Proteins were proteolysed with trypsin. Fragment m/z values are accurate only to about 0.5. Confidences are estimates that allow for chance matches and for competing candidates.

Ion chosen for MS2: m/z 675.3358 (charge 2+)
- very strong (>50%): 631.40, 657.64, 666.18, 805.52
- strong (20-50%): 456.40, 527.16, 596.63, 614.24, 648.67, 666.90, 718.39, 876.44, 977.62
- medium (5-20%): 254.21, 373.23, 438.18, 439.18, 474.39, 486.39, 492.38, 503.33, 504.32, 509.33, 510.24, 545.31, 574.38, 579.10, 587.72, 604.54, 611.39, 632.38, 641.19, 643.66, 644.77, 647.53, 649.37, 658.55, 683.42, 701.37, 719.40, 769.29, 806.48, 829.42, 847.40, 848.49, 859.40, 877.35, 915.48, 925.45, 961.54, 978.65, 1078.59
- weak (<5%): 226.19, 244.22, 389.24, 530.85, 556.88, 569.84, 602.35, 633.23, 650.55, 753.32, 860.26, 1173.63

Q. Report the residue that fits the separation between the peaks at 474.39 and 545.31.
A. A gap of 70.92 fits alanine (A), residue mass 71.04.

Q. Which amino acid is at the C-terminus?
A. Lysine (K)

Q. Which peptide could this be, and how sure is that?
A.
1. GTLTTASSGANQNK [high, 99%]

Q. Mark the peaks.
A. b3-18 = 254.21, b4 = 373.23, y3 = 389.24, b5-18 = 456.40, b5 = 474.39, y4-17 = 486.39, y4 = 503.33, y11-18^2+ = 530.85, b6 = 545.31, y5 = 574.38, y12^2+ = 596.63, y6 = 631.40, parent-18^2+ = 666.18, b8-18 or y7-17 = 701.37, y7 = 718.39, y8 = 805.52, y8 isotope = 806.48, b10-18 = 829.42, b10 = 847.40, b10 isotope = 848.49, y9-17 = 859.40, y9-17 isotope = 860.26, y9 = 876.44, y9 isotope = 877.35, b11 = 961.54, y10 = 977.62, y10 isotope = 978.65, y11 = 1078.59, y12-18 = 1173.63

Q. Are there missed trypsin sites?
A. None were missed.

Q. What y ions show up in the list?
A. y3, y4, y5, y6, y7, y8, y9, y10, y11 and y12.